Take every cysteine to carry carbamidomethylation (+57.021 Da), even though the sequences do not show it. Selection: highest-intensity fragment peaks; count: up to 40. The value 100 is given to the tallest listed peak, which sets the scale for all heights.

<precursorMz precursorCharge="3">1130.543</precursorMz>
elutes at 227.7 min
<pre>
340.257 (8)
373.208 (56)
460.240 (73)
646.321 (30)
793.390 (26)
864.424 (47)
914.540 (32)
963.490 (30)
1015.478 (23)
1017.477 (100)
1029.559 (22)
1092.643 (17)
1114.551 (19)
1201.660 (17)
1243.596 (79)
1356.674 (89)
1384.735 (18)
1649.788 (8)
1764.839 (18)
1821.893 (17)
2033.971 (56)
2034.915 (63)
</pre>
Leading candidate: GDWGKGSVDLVEIPTADETNDNIVAFWSPEK, 90%
Elemental formula: C151H225N37O52 | Calculated monoisotopic mass: 3388.6099 Da | Explained intensity: 75% | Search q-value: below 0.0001 | Source protein: Glucans biosynthesis protein G (opgG, Q88D03) | Species: Pseudomonas putida | Neutral mass: 3388.607 Da
Identified fragments:
  1017.477 y18^2
  1356.674 b13
  1243.596 b12
  460.240 y4
  2033.971 y18
  373.208 y3
  864.424 y7
  646.321 y5
  963.490 y8
  793.390 y6
  1015.478 b10
  1114.551 b11
  1649.788 y14

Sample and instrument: The specimen is from Pseudomonas putida KT2440. The digest was prepared with trypsin. The data come from LTQ Orbitrap XL.